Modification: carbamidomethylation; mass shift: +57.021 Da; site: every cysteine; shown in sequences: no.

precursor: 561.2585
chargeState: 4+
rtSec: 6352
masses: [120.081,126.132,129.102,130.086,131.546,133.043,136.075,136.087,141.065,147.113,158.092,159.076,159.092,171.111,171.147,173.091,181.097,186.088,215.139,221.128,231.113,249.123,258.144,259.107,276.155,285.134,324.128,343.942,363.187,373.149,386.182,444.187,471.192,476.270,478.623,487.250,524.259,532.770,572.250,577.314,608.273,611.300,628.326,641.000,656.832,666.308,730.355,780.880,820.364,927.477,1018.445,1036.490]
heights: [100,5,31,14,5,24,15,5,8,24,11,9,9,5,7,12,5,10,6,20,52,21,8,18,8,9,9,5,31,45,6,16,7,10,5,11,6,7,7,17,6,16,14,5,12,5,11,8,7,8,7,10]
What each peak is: 120.08: immonium F, 129.10: y1-H2O, 130.09: y1-NH3, 133.04: immonium C(cam), 147.11: y1, 158.09: NA-CO internal, 173.09: y3-H2O²⁺, 186.09: NA internal, 215.14: TL internal, 221.13: TF-CO internal, 231.11: a2, 249.12: TF internal, 258.14: y2-H2O, 259.11: b2, 276.16: y2, 285.13: FH internal, 324.13: HAD internal, 363.19: y3, 373.15: b3, 386.18: TFH internal, 444.19: b4, 476.27: y4, 577.31: y5, 1036.49: y9
Sequence: [-18.0106]-EFNAETFTFHADICTLSEK
ID confidence: 0.70
Alternative assignments: something else - 0.30
Neutral mass: 2241.005 Da

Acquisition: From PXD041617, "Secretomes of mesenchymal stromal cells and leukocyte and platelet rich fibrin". The sample under study is from Homo sapiens. The sample: material: L-PRF conditioned medium; extract: conditioned medium, 3 kDa ultrafiltration. Enzyme: trypsin. Mass spectrometer LTQ Orbitrap Elite, fragmentation HCD.